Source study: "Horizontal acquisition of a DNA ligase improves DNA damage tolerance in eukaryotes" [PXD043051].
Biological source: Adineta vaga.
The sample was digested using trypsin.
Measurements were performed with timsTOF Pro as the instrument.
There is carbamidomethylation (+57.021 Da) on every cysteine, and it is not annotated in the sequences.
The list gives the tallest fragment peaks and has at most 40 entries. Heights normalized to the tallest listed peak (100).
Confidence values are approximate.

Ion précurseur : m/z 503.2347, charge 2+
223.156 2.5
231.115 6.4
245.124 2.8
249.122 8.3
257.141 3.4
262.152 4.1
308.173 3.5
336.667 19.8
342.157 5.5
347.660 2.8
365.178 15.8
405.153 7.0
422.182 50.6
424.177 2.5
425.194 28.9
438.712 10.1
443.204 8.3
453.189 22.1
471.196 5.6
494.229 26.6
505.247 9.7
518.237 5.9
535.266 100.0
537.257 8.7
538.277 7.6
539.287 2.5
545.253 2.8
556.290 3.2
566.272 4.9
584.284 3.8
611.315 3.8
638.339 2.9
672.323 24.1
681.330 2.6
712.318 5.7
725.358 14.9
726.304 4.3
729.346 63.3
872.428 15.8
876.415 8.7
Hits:
1. EFGHICSR (prob. 99%)
Mass error: +5.0 ppm
Cleavages seen: 6 of 7
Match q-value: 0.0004
Measured neutral mass: 1004.455 Da
Order not fixed by the main ion series: S7-R8
Labelled peaks:
ion	m/z
y2-17	245.124
a2	249.122
y2	262.152
internal GHI	308.173
y5(2+)	336.667
internal FGH	342.157
y6(2+)	365.178
y3-17	405.153
y3	422.182
y7(2+)	438.712
a4	443.204
b4-18	453.189
b4	471.196
precursor-18(2+)	494.229
y4-17	518.237
y4	535.266
a5	556.290
b5-18	566.272
b5	584.284
y5	672.323
y6-17	712.318
b6-18	726.304
y6	729.346
y7	876.415